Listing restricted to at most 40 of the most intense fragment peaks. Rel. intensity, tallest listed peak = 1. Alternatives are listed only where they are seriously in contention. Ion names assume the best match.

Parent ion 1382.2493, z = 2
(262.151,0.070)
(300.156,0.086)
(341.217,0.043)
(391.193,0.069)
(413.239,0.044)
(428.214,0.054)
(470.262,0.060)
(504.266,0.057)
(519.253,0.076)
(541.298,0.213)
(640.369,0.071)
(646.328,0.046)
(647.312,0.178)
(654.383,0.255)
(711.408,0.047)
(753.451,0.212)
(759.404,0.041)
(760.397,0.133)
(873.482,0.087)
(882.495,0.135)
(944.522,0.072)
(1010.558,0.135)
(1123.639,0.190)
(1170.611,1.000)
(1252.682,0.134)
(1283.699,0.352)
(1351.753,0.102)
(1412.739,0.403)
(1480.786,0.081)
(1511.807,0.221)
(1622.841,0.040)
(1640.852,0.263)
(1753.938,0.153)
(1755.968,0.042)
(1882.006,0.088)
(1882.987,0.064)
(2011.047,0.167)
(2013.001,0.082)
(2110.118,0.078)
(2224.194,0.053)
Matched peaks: 262.151 is y(2), 300.156 is b(3), 341.217 is int. GALV, 391.193 is y(3), 413.239 is b(4), 470.262 is b(5), 519.253 is y(4), 541.298 is b(6), 647.312 is y(5), 654.383 is b(7), 753.451 is b(8), 760.397 is y(6), 873.482 is y(7), 882.495 is b(9), 944.522 is y(8), 1010.558 is b(10), 1123.639 is b(11), 1170.611 is y(10), 1252.682 is b(12), 1283.699 is y(11), 1351.753 is b(13), 1412.739 is y(12), 1480.786 is b(14), 1511.807 is y(13), 1622.841 is y(14)-H2O, 1640.852 is y(14), 1753.938 is y(15), 1882.006 is y(16), 2011.047 is y(17), 2110.118 is y(18)
Rank 1: DALIGALVEQLEVELPEALIQQESR
Estimated probability: 0.99
Monoisotopic mass: 2762.4702 Da
Matched intensity: 90%
Cleavages seen: 20 of 24
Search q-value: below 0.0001
Observed mass: 2762.484 Da
Order not shown by the fragments: D1-L3, P16-E17, S24-R25

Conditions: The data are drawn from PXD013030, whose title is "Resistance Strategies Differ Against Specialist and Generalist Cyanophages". Recorded for this sample: organism: Synechococcus; treatment: cyanophage infection. Peptides were generated by digestion with trypsin. Run on Q Exactive, fragmented with HCD.